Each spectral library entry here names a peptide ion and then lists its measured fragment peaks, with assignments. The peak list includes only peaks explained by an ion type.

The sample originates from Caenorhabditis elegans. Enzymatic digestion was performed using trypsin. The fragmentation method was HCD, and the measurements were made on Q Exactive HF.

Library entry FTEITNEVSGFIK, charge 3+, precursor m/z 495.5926
-----
120.081  1000 F immonium
129.102  241 y1-H2O+
130.086  122 y1-NH3+
145.062  28 int. SG
147.113  276 y1+
197.129  42 int. IT-H2O
215.139  134 int. IT
216.099  96 int. TN
221.129  175 a2+
226.082  33 int. NE-H2O
231.115  236 b2-H2O+
242.186  34 y2-H2O+
243.133  27 int. EI
244.093  42 int. NE
249.124  141 b2+
260.197  263 y2+
276.164  28 y5++
292.129  388 int. SGF
326.172  34 int. TEI-H2O
344.181  31 int. TEI
360.155  211 b3-H2O+
378.166  245 b3+
407.268  48 y3+
463.255  111 a4+
464.291  165 y4+
491.251  108 b4+
551.319  959 y5+
650.387  303 y6+
779.426  38 y7+
835.380  104 b7+
-----
Probability correct: 0.99